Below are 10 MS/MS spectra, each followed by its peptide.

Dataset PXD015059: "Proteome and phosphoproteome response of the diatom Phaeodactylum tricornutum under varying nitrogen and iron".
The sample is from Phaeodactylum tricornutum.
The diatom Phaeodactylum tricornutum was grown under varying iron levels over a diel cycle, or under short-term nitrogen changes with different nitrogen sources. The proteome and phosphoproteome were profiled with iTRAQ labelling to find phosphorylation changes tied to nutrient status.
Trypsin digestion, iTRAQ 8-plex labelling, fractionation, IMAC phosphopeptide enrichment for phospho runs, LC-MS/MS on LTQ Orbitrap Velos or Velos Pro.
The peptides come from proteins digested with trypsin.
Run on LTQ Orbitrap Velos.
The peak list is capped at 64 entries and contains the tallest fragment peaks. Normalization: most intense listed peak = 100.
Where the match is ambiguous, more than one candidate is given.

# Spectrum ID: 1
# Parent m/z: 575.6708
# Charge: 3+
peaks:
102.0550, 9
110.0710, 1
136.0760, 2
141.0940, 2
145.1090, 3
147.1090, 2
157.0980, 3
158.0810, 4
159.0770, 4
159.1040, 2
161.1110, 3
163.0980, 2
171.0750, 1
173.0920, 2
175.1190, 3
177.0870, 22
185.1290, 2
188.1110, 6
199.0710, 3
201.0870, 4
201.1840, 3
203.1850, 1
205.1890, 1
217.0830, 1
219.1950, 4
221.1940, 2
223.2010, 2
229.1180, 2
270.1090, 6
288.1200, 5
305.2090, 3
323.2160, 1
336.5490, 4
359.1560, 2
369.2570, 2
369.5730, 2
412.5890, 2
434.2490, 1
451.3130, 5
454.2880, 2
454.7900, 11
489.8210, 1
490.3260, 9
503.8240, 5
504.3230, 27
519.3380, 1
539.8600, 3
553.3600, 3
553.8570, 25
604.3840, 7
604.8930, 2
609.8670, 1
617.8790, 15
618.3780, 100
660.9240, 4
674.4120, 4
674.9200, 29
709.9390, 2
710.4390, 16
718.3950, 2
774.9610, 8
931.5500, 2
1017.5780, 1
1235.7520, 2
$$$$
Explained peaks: y2+ +SA 177.0870 | b1++ +[iTRAQ8plex]-K[iTRAQ8plex] 369.2570 | b3++ +GN 454.7900 | b4++ +V 504.3230 | b5++ +V 553.8570 | b6+ +E 1235.7520 | b6++ 618.3780 | b7++ +I 674.9200 | b8++ +A 710.4390 | b9++ +E 774.9610 | y2-H2O+ 159.0770 | y3-H2O+ 288.1200 | y4-H2O+ 359.1560 | b6-NH3++ 609.8670 | internal AE-CO 173.0920 | internal IA 185.1290 | internal ES-H2O 199.0710 | internal AE 201.0870 | internal ES 217.0830 | internal VE 229.1180 | imm. E 102.0550 | tag ion 305.2090
Top hit: [iTRAQ8plex]-K[iTRAQ8plex]GNVVEIAESA
Est. probability: 99%
Chemical formula: C61[13C]14H129N19[15N]2O24
Theoretical neutral mass: 1723.9930 Da
Precursor mass error: -1.4 ppm
Share of listed intensity explained: 68%
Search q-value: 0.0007
Order not shown by the fragments: G2-N3, S10-A11

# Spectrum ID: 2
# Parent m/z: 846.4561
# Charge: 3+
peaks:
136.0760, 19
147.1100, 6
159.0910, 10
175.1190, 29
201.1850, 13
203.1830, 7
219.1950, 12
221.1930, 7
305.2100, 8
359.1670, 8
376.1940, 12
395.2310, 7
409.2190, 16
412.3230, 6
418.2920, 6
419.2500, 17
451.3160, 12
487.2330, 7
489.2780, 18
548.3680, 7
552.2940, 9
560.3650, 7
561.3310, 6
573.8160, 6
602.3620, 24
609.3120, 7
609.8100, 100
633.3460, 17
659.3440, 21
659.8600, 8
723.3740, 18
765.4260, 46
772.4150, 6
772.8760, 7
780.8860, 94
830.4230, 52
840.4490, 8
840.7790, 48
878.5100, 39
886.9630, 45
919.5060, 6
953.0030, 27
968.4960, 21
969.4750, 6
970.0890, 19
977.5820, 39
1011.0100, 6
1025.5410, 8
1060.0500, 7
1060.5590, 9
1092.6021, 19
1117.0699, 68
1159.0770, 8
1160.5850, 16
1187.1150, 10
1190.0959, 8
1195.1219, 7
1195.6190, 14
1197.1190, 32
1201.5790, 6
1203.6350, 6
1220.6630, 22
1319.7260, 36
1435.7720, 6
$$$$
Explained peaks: y1+ +R 175.1190 | y3+ +SN 376.1940 | y4+ +L 489.2780 | y5+ +L 602.3620 | y6+ +Y 765.4260 | y7+ +L 878.5100 | y8+ +V 977.5820 | y9+ +D 1092.6021 | y10+ +Q 1220.6630 | y11+ +V 1319.7260 | y15++ 953.0030 | y17++ +VD 1060.0500 | b1+ +[iTRAQ8plex]-N 419.2500 | b3+ +VD 633.3460 | b4++ +R 395.2310 | b6++ +WQ 552.2940 | b7++ +D 609.8100 | b8++ +V 659.3440 | b9++ +Q 723.3740 | b10++ +D 780.8860 | b11++ +V 830.4230 | b12++ +L 886.9630 | b13++ +Y 968.4960 | y3-NH3+ 359.1670 | y10-NH3+ 1203.6350 | b7-NH3+ 1201.5790 | precursor-H2O+++ 840.4490 | precursor-NH3+++ 840.7790 | imm. Y 136.0760 | imm. W 159.0910 | tag ion 305.2100 | y17++ M+1 1060.5590
Top hit: [iTRAQ8plex]-NVDRWQDVQDVLYLLSNR
Est. probability: 99%
Chemical formula: C105[13C]7H177N32[15N]O34
Theoretical neutral mass: 2536.3341 Da
Precursor mass error: +4.9 ppm
Share of listed intensity explained: 70%
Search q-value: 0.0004
Order not shown by the fragments: V2-D3, W5-Q6, S16-N17

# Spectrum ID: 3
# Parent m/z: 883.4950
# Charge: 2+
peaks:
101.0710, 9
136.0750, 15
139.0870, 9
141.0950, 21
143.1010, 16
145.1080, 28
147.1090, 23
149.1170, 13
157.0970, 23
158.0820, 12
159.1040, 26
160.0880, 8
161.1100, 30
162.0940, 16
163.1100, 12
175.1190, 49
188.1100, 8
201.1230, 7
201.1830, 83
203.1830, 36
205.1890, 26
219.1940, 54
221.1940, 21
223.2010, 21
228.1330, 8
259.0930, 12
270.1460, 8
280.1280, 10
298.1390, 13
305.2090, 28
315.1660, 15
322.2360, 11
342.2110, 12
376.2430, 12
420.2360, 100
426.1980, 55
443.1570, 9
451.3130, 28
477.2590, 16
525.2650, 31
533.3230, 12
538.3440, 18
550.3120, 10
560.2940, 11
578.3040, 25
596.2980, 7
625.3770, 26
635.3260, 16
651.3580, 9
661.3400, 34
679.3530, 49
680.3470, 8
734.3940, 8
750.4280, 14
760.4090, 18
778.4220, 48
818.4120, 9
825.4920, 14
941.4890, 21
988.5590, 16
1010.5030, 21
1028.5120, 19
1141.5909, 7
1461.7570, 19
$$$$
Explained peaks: y1+ +K[iTRAQ8plex] 451.3130 | y2+ +S 538.3440 | y3+ +S 625.3770 | y5+ +SL 825.4920 | y6+ +Y 988.5590 | b1+ +[iTRAQ8plex]-D 420.2360 | b2+ +G 477.2590 | b3+ +T 578.3040 | b4+ +T 679.3530 | b5+ +V 778.4220 | b6+ +Y 941.4890 | b7+ +S 1028.5120 | b8+ +L 1141.5909 | b3-H2O+ 560.2940 | b4-H2O+ 661.3400 | b5-H2O+ 760.4090 | b7-H2O+ 1010.5030 | a3+ 550.3120 | a4+ 651.3580 | a5+ 750.4280 | imm. Y 136.0750 | tag ion 305.2090
Top hit: [iTRAQ8plex]-DGTTVYSLSSK[iTRAQ8plex]
Est. probability: 99%
Chemical formula: C63[13C]14H128N18[15N]2O26
Theoretical neutral mass: 1764.9719 Da
Precursor mass error: +2.0 ppm
Share of listed intensity explained: 40%
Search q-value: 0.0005
Order not shown by the fragments: none

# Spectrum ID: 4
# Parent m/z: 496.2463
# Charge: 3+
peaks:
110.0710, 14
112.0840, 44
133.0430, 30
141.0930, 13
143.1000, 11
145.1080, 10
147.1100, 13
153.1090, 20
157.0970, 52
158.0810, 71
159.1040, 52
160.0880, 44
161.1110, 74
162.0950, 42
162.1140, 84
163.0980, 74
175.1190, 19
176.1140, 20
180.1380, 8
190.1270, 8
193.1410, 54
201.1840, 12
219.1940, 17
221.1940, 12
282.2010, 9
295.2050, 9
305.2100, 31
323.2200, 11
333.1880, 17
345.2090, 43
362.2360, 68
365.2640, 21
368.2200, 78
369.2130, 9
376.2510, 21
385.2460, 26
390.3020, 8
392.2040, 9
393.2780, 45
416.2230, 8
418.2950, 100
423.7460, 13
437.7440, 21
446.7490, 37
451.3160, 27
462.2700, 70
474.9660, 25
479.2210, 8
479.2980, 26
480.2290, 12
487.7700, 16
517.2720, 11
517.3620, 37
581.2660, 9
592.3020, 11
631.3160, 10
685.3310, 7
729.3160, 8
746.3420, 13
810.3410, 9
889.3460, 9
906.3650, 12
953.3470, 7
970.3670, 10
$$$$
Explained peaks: y1+ +R 175.1190 | y3+ +AS 333.1880 | y4+ +M[Oxidation] 480.2290 | y5+ +T 581.2660 | y7+ +DN 810.3410 | y8+ +C[Carbamidomethyl] 970.3670 | b1+ +[iTRAQ8plex]-I 418.2950 | b2+ +V 517.3620 | y4-CH4SO+ 416.2230 | y5-CH4SO+ 517.2720 | y6-CH4SO+ 631.3160 | y7-CH4SO+ 746.3420 | y8-NH3+ 953.3470 | a1+ 390.3020 | imm. C(cam) 133.0430 | tag ion 305.2100
Top hit: [iTRAQ8plex]-IVC[Carbamidomethyl]DNTM[Oxidation]ASR
Est. probability: 90%
Chemical formula: C52[13C]7H103N18[15N]O21S2
Theoretical neutral mass: 1485.7223 Da
Precursor mass error: -3.5 ppm
Share of listed intensity explained: 19%
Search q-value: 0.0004
Order not shown by the fragments: D4-N5, A8-S9

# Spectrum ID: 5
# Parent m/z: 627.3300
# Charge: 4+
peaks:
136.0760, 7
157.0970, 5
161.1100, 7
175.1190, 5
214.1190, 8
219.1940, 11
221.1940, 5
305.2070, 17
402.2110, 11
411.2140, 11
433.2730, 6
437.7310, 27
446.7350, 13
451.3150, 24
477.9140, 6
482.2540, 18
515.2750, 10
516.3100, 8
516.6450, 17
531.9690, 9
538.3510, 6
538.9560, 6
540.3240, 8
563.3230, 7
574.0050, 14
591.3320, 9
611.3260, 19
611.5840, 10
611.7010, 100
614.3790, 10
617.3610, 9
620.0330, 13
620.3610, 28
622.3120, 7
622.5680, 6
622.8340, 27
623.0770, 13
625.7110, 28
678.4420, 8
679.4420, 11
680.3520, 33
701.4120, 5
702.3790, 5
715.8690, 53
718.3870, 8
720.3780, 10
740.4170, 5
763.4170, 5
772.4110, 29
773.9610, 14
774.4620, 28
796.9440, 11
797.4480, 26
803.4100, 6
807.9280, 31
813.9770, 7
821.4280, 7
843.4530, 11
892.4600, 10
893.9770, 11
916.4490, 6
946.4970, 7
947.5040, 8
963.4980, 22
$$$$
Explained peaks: y1+ +K[iTRAQ8plex] 451.3150 | y2+ +S 538.3510 | y7++ 563.3230 | y9++ +SM[Oxidation] 680.3520 | y10++ +A 715.8690 | y11++ +L 772.4110 | y11+++ 515.2750 | y12++ +A 807.9280 | y12+++ 538.9560 | y13++ +A 843.4530 | y14++ +T 893.9770 | b1+ +[iTRAQ8plex]-Q 433.2730 | b3+ +AS 591.3320 | b4+ +E 720.3780 | b5+ +T 821.4280 | b6+ +A 892.4600 | b7+ +A 963.4980 | b15++ 916.4490 | y11-CH4SO++ 740.4170 | y11-H2O++ 763.4170 | b4-H2O+ 702.3790 | b5-H2O+ 803.4100 | precursor-H2O++++ 622.8340 | precursor-NH3++++ 623.0770
Top hit: [iTRAQ8plex]-QASETAALASM[Oxidation]HAIEHSK[iTRAQ8plex]
Est. probability: 99%
Chemical formula: C92[13C]14H176N30[15N]2O35S
Theoretical neutral mass: 2505.3107 Da
Precursor mass error: -7.9 ppm
Share of listed intensity explained: 38%
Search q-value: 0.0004
Order not shown by the fragments: A2-S3, S10-M11, H12-E15

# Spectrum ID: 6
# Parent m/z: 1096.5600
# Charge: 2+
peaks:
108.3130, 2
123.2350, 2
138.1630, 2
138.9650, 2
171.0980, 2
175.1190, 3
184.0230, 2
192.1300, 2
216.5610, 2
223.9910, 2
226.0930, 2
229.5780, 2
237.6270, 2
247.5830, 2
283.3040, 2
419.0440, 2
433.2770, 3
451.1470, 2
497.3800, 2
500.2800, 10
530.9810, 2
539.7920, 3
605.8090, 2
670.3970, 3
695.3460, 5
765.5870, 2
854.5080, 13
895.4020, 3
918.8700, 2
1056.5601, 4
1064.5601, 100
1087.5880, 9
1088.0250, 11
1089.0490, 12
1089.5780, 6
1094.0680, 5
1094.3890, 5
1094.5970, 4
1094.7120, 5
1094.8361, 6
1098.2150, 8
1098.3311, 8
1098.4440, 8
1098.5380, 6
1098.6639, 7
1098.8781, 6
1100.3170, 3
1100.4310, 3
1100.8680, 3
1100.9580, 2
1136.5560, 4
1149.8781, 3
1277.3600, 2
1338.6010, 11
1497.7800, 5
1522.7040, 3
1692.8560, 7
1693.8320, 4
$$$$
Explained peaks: y1+ +R 175.1190 | y4+ +PEV 500.2800 | y6+ +GL 670.3970 | y8+ +AL 854.5080 | y10+ +SD 1056.5601 | y14+ 1497.7800 | b2+ +[iTRAQ8plex]-GA 433.2770 | b4+ +M[Oxidation]D 695.3460 | b6+ +AE 895.4020 | b8+ +QI 1136.5560 | b10+ +SD 1338.6010 | b14+ 1692.8560 | precursor-CH4SO++ 1064.5601
Top hit: [iTRAQ8plex]-GAM[Oxidation]DAEQISDALGLPEVR
Est. probability: 90%
Chemical formula: C85[13C]7H154N25[15N]O33S
Theoretical neutral mass: 2191.1098 Da
Precursor mass error: -2.0 ppm
Share of listed intensity explained: 50%
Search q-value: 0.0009
Order not shown by the fragments: G1-A2, M3-D4, A5-E6, Q7-I8, S9-D10, A11-L12, G13-L14, P15-V17

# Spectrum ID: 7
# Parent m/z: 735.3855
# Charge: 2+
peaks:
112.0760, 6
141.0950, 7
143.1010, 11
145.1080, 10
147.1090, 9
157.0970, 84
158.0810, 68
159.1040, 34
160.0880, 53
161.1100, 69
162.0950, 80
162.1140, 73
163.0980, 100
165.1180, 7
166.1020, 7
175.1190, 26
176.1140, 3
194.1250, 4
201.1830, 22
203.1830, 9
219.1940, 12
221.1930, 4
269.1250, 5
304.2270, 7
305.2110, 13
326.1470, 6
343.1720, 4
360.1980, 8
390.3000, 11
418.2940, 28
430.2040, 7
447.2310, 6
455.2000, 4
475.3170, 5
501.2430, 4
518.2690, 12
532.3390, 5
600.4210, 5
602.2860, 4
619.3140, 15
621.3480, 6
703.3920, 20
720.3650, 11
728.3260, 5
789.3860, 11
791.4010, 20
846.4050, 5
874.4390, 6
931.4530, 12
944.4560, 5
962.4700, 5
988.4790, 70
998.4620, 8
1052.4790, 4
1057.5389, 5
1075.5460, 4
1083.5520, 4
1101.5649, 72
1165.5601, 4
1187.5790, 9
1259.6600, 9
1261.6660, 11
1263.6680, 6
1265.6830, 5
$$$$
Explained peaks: y1+ +R 175.1190 | y3+ +GQ 360.1980 | y4+ +S 447.2310 | y5+ +A 518.2690 | y6+ +T 619.3140 | y7+ +T 720.3650 | y8+ +A 791.4010 | y11+ +GGM[Oxidation] 1052.4790 | b1+ +[iTRAQ8plex]-I 418.2940 | b2+ +G 475.3170 | b3+ +G 532.3390 | y3-NH3+ 343.1720 | y4-NH3+ 430.2040 | y5-NH3+ 501.2430 | y6-NH3+ 602.2860 | y9-CH4SO+ 874.4390 | y10-CH4SO+ 931.4530 | y11-CH4SO+ 988.4790 | a1+ 390.3000 | precursor-CH4SO++ 703.3920 | tag ion 305.2110
Top hit: [iTRAQ8plex]-IGGM[Oxidation]ATTASGQR
Est. probability: 90%
Chemical formula: C52[13C]7H104N19[15N]O21S
Theoretical neutral mass: 1468.7611 Da
Precursor mass error: -3.2 ppm
Share of listed intensity explained: 25%
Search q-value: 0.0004
Order not shown by the fragments: G10-Q11

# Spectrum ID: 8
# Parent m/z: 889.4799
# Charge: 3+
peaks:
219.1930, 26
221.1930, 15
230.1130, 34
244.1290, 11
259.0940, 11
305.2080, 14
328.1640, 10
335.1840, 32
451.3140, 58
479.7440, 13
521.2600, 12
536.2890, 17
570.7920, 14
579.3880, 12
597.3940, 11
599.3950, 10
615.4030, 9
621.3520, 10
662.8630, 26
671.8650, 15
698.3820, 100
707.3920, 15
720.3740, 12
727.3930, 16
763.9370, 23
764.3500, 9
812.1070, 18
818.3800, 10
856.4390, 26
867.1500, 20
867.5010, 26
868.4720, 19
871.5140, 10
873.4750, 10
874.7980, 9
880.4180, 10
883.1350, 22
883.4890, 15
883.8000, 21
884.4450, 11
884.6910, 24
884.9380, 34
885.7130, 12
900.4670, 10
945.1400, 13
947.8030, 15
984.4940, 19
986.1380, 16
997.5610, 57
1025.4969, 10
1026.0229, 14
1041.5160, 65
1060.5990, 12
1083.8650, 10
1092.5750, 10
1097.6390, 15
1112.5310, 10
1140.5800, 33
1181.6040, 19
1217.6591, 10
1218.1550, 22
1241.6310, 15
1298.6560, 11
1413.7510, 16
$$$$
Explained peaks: y1+ +K[iTRAQ8plex] 451.3140 | y3+ +EM[Oxidation] 727.3930 | y4+ +E 856.4390 | y5+ +Q 984.4940 | y6+ +G 1041.5160 | y6++ 521.2600 | y7+ +V 1140.5800 | y7++ 570.7920 | y9++ +AI 662.8630 | b6+ 997.5610 | b10+ 1413.7510 | y13-NH3++ 900.4670 | precursor-H2O+++ 883.4890 | precursor-NH3+++ 883.8000
Top hit: [iTRAQ8plex]-FTTPVFPFTAIVGQEEM[Oxidation]K[iTRAQ8plex]
Est. probability: 99%
Chemical formula: C110[13C]14H192N26[15N]2O34S
Theoretical neutral mass: 2665.4287 Da
Precursor mass error: -4.1 ppm
Share of listed intensity explained: 31%
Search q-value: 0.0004
Order not shown by the fragments: F1-F6, P7-T9, E16-M17

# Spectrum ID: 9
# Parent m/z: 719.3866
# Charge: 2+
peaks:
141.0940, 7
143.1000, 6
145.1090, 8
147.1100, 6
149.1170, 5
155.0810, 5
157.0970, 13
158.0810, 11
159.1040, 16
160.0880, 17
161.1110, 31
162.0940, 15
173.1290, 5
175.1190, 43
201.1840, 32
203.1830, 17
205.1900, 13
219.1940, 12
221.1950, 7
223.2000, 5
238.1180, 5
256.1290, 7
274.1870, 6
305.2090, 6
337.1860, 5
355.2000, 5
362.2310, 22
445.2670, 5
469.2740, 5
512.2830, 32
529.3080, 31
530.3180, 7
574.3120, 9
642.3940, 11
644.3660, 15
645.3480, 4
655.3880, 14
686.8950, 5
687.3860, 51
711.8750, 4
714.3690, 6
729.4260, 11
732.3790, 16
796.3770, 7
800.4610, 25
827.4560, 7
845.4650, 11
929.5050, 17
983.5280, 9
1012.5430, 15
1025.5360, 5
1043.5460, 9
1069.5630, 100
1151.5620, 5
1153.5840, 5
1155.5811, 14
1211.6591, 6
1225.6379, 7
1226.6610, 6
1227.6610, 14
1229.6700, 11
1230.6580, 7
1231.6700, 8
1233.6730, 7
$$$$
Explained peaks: y1+ +R 175.1190 | y2+ +V 274.1870 | y5+ +PGT 529.3080 | y6+ +L 642.3940 | y7+ +S 729.4260 | y8+ +A 800.4610 | y9+ +E 929.5050 | b1+ +[iTRAQ8plex]-G 362.2310 | b5+ 796.3770 | y5-NH3+ 512.2830 | y10-CH4SO+ 1012.5430 | b2-CH4SO+ 445.2670 | b3-CH4SO+ 574.3120 | b4-CH4SO+ 645.3480 | b5-CH4SO+ 732.3790 | b6-CH4SO+ 845.4650 | precursor-CH4SO++ 687.3860 | internal PGT-H2O 238.1180 | internal PGT 256.1290 | internal SLPG 355.2000
Top hit: [iTRAQ8plex]-GM[Oxidation]EASLPGTVR
Est. probability: 99%
Chemical formula: C53[13C]7H104N17[15N]O20S
Theoretical neutral mass: 1436.7600 Da
Precursor mass error: -1.0 ppm
Share of listed intensity explained: 39%
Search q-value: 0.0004
Order not shown by the fragments: P7-T9

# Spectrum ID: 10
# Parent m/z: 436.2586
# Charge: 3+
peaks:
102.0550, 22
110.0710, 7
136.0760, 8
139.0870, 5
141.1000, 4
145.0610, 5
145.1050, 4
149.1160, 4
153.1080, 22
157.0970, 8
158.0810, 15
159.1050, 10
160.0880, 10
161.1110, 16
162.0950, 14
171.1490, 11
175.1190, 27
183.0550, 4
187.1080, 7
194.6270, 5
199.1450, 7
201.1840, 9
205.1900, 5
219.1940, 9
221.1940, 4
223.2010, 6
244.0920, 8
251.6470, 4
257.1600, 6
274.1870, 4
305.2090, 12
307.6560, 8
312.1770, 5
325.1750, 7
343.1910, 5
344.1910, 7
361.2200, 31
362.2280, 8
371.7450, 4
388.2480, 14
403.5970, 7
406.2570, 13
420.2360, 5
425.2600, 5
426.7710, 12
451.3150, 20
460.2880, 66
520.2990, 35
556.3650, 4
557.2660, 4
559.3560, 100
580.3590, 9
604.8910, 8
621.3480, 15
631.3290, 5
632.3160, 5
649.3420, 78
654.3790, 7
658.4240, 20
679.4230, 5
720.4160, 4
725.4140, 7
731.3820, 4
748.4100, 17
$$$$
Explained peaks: y1+ +R 175.1190 | y2+ +V 274.1870 | y3+ +S 361.2200 | y4+ +V 460.2880 | y5+ +V 559.3560 | y6+ +V 658.4240 | b1+ +[iTRAQ8plex]-T 406.2570 | b2+ +N 520.2990 | b3+ +E 649.3420 | b4+ +V 748.4100 | y2-NH3+ 257.1600 | y3-NH3+ 344.1910 | b3-H2O+ 631.3290 | b3-NH3+ 632.3160 | b4-NH3+ 731.3820 | a3+ 621.3480 | a4+ 720.4160 | internal VV-CO 171.1490 | internal VS 187.1080 | internal VV 199.1450 | internal NE 244.0920 | imm. E 102.0550
Top hit: [iTRAQ8plex]-TNEVVVSVR
Est. probability: 99%
Chemical formula: C49[13C]7H99N16[15N]O18
Theoretical neutral mass: 1305.7559 Da
Precursor mass error: -1.5 ppm
Share of listed intensity explained: 60%
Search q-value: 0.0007
Order not shown by the fragments: none